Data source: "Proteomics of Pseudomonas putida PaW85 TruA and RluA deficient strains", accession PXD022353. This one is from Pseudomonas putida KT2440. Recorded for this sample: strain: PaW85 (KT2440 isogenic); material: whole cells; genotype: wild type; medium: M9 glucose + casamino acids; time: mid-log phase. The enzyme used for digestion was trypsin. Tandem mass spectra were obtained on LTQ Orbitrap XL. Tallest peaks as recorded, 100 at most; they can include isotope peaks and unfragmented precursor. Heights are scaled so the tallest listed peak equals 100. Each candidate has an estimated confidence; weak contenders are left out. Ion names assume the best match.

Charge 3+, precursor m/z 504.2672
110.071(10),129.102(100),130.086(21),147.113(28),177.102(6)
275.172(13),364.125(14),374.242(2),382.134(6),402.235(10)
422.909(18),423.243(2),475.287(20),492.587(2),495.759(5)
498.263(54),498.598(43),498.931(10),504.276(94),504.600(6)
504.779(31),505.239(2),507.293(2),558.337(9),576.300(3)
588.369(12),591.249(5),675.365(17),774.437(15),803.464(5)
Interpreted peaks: y(1) = 147.113, y(3) = 275.172, y(4) = 374.242, y(5) = 475.287, y(6) = 588.369, y(8) = 774.437, y(12)+++ = 422.909, b(3) = 382.134, y(1)-H2O = 129.102, y(1)-NH3 = 130.086, b(3)-H2O = 364.125, b(5)-H2O = 591.249, precursor-H2O+++ = 498.263, immonium H = 110.071, y(12)+++ 13C = 423.243, precursor-H2O+++ 13C = 498.598, precursor-H2O+++ 13C2 = 498.931
Peptide call: EDHVQKGEITVGAK (prob. 0.99)
Mods: none | Monoisotopic mass: 1509.7787 Da | Precursor error: +0.7 ppm | Explained intensity: 66% | Backbone bonds with an ion: 8 of 13 | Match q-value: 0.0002 | Source protein: Phosphoribosylformylglycinamidine synthase (purL, Q88P16) | Position in protein: 420-433 | Organism: Pseudomonas putida | Order not shown by the fragments: E1-D2, V4-K6, G7-E8, G12-A13